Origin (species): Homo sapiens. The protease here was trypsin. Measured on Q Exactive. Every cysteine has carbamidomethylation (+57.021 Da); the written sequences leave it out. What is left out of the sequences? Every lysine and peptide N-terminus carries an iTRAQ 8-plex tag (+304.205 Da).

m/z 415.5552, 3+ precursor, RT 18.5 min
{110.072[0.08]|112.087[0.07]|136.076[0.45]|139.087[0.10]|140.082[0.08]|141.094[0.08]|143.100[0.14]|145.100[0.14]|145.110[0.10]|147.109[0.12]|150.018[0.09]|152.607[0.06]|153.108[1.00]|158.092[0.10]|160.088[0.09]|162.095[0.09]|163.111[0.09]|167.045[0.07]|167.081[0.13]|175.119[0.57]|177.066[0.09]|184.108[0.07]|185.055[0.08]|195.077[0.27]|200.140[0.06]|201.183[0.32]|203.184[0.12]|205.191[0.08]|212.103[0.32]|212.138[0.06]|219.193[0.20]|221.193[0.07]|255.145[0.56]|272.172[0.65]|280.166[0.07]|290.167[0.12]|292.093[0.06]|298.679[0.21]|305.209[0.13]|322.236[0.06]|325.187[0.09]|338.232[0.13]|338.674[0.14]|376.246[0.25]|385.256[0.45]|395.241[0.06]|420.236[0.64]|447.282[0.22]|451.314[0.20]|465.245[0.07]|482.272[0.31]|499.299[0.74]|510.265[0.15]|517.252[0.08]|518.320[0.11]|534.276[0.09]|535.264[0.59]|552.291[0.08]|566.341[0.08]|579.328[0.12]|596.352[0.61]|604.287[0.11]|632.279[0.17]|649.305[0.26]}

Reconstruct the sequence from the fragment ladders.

The uncharged mass of the precursor at m/z 415.5552 (3+) is 1243.644 Da.

Starting from water plus a proton (19.018), the y series reads from the C-terminus:
y1 175.119: +156.101 = R
y2 272.172: +97.053 = P
y3 385.256: +113.084 = L/I
y4 499.299: +114.043 = N
y5 596.352: +97.053 = P
Remainder from the last y ion to MH+: 648.30 = a gap (residues unknown)

b series, N-terminal end first, starting from the mass of a proton (1.007):
b1 420.236: +419.229 = D with the terminal +304.21
b2 535.264: +115.028 = D
b3 649.305: +114.041 = N

The matched peptide is DDNPNLPR, calculated mass 1243.646 Da. The masses do not tell L from I, so that choice is not read from the ladders.

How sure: 0.99
Fragment ions: 499.299 -> y4, 272.172 -> y2, 420.236 -> b1, 596.352 -> y5, 535.264 -> b2, 175.119 -> y1, 255.145 -> y2-NH3, 385.256 -> y3, 212.103 -> int NP, 482.272 -> y4-NH3, 649.305 -> b3, 298.679 -> y5++, 632.279 -> b3-NH3, 290.167 -> y5-NH3++, 579.328 -> y5-NH3, 158.092 -> y1-NH3, 325.187 -> int PNL, 517.252 -> b2-H2O, 112.087 -> immonium R-NH3, 184.108 -> int NP-CO